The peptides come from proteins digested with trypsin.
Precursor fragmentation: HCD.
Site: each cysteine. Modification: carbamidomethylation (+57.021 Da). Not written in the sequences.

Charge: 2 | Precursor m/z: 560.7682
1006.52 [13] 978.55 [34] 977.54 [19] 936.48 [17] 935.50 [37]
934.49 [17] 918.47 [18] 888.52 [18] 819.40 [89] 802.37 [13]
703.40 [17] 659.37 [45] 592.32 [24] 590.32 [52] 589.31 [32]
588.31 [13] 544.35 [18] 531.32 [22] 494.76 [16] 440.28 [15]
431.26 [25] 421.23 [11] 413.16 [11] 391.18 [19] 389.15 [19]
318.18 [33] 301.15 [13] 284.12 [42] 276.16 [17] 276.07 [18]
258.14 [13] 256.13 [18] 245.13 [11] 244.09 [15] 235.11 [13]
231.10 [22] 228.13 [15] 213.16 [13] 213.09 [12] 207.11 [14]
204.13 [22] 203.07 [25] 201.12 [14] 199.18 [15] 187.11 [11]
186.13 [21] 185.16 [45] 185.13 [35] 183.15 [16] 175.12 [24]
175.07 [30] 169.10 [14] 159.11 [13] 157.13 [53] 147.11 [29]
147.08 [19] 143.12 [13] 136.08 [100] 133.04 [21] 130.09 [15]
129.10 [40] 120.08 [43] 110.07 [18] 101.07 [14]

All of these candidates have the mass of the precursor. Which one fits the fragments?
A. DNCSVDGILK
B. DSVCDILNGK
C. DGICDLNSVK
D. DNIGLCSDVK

Which one? B, DSVCDILNGK. Matched ions (b and y): 1 for A, 9 for B, 1 for C and 1 for D.

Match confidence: 0.99
Identified fragments: y1 +K at 147.11, y2 +G at 204.13, y3 +N at 318.18, y4 +L at 431.26, y5 +I at 544.35, y6 +D at 659.37, y7 +C at 819.40, y8 +V at 918.47, b2 +DS at 203.07, y1-H2O at 129.10, y1-NH3 at 130.09, y2-H2O at 186.13, y2-NH3 at 187.11, y3-NH3 at 301.15, y7-NH3 at 802.37, b3-H2O at 284.12, a2 at 175.07, internal CDI at 389.15, C(cam) immonium at 133.04